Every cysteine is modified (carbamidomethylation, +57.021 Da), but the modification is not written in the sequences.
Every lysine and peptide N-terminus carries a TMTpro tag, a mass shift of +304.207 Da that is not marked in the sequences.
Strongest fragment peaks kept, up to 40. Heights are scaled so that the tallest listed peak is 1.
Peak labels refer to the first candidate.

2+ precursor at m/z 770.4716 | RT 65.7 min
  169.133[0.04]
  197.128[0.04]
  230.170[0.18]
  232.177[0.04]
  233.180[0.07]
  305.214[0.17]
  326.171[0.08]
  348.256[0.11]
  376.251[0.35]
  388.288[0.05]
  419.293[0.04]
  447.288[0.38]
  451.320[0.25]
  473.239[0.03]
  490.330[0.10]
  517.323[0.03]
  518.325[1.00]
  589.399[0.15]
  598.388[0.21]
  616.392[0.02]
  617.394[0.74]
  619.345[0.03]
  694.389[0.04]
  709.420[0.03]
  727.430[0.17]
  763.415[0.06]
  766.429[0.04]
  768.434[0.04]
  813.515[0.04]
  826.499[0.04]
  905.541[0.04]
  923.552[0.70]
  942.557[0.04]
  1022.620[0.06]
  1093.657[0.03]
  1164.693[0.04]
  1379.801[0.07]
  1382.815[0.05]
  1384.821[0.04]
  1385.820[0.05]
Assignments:
y1 +K	451.32
y2 +F	598.39
y3 +E	727.43
y4 +V	826.50
y5 +P	923.55
y6 +V	1022.62
y7 +A	1093.66
y8 +A	1164.69
b1 +A	376.25
b2 +A	447.29
b3 +A	518.33
b4 +V	617.39
b6 +PV	813.52
b7 +E	942.56
y3-H2O	709.42
y5-H2O	905.54
a1	348.26
a2	419.29
a3	490.33
a4	589.40
int VP-CO	169.13
int VP	197.13
int PVE	326.17
int PVEF	473.24
tag ion	305.21
Likeliest peptide: AAAVPVEFK (0.99)
Mods: only the fixed ones | Calculated monoisotopic mass: 1538.9318 Da | Bonds covered: 8 of 8 | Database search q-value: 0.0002 | Protein: Isocitrate dehydrogenase [NAD] subunit beta, mitochondrial (Idh3B, Q68FX0) | Protein's organism: Rattus norvegicus | Precursor neutral mass: 1538.929 Da | Order not shown by the fragments: none

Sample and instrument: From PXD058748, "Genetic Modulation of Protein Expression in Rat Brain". Sample from Rattus norvegicus. For digestion, trypsin was used. Measured on Orbitrap Fusion (HCD).